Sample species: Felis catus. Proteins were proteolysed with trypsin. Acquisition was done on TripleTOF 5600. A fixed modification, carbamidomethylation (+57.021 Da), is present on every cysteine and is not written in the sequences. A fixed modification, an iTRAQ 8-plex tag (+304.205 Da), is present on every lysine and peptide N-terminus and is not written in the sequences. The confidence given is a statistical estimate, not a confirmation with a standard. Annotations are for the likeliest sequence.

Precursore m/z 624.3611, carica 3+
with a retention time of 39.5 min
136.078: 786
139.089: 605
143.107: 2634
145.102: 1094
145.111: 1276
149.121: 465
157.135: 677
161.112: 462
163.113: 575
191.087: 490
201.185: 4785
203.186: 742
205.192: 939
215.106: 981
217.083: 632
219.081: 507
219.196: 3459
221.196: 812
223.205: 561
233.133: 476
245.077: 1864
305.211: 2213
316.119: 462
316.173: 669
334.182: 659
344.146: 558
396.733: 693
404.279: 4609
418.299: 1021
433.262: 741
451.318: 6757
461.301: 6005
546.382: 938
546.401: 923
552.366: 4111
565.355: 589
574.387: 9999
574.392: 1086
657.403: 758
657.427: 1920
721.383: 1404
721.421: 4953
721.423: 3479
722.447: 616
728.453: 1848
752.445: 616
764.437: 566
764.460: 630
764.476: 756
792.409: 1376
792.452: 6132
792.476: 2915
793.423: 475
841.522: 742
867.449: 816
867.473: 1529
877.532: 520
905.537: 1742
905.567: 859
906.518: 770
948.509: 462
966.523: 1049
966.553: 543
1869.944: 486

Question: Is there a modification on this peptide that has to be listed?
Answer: Yes, it carries oxidation on M4.

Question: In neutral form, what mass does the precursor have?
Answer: Multiplying (m/z − 1.00728) by 3 gives a neutral mass of 1870.061 Da.

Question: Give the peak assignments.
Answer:
| m/z | ion |
|---|---|
| 574.387 | b3 |
| 451.318 | y1 |
| 792.452 | b5 |
| 461.301 | b2 |
| 404.279 | b1 |
| 552.366 | y2 |
| 721.423 | b4 |
| 305.211 | intact tag |
| 657.427 | b4-CH4SO |
| 245.077 | internal DE |
| 905.537 | b6 |
| 867.473 | y5 |
| 217.083 | internal DE-CO |
| 764.460 | a5 |
| 752.445 | y4 |
| 344.146 | internal VDE |
| 966.553 | y6 |
| 219.081 | internal M[+15.9949]A |

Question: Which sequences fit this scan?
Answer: VGLM[+15.9949]AIVDEATK
How sure: 0.99

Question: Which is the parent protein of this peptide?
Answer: Apolipoprotein A-I (APOA1, A0ABI7YH13), residues 300 to 311.

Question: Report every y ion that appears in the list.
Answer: y1, y2, y4, y5 and y6.